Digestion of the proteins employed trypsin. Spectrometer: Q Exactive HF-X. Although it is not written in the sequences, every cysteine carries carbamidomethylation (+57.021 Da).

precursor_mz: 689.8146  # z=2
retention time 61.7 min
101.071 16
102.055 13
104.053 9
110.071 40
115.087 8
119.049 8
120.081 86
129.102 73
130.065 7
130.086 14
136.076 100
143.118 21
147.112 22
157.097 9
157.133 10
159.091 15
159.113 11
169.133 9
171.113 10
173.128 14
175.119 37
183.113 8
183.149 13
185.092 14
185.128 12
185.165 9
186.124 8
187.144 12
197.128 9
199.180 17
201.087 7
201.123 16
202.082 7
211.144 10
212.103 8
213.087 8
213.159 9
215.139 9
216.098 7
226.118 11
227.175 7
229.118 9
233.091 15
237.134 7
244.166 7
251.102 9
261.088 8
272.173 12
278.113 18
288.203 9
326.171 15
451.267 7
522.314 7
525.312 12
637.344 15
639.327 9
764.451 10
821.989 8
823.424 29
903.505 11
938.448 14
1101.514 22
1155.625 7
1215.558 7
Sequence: YNYDWWYLR
How sure: confident
Not ruled out: n/a
Formula: C69H83N15O16; Calculated mass: 1377.6142 Da; Error: +0.3 ppm; Intensity explained: 28%; Neutral mass: 1377.615 Da; Stretches of unproven order: none
Peak assignments: 175.119 (y1), 288.203 (y2), 451.267 (y3), 637.344 (y4), 823.424 (y5), 938.448 (y6), 1101.514 (y7), 1215.558 (y8), 278.113 (b2), 261.088 (b2-NH3), 136.076 (Imm-Y), 159.091 (Imm-W)